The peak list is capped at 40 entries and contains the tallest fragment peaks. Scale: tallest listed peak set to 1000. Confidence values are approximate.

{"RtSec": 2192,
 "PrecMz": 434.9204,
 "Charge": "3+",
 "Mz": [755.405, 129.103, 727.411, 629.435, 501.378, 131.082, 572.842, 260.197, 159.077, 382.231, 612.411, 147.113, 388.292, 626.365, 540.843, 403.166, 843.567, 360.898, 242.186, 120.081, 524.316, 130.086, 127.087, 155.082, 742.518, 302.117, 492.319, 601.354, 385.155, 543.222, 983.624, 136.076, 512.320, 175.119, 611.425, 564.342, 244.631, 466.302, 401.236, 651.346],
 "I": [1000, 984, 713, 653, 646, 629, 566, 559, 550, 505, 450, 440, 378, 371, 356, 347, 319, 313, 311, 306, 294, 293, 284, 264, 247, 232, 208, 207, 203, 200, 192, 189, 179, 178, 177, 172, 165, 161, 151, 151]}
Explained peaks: 147.113 -> y1, 260.197 -> y2, 388.292 -> y3, 501.378 -> y4, 629.435 -> y5, 742.518 -> y6, 843.567 -> y7, 524.316 -> y9++, 572.842 -> y10++, 382.231 -> y10+++, 601.354 -> y11++, 401.236 -> y11+++, 159.077 -> b2, 129.103 -> y1-H2O, 130.086 -> y1-NH3, 242.186 -> y2-H2O, 612.411 -> y5-NH3, 983.624 -> y9-CH4SO, 492.319 -> y9-CH4SO++, 540.843 -> y10-CH4SO++, 543.222 -> b6-H2O, 131.082 -> a2, 127.087 -> int. GP-CO, 155.082 -> int. GP, 302.117 -> int. PGM[Oxidation], 403.166 -> int. PGM[Oxidation]T
Hits:
1. TGPGM[Oxidation]TLQLKLK | firm, 99%
PTMs: oxidation on M5
Calculated monoisotopic mass: 1301.7377 Da
Precursor error: +1.3 ppm
Cleavages seen: 10 of 11
Taxon: Homo sapiens
Precursor neutral mass: 1301.739 Da
Residues the ladder does not order: G4-M5

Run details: The sample was taken from Homo sapiens. Precursors were fragmented using HCD.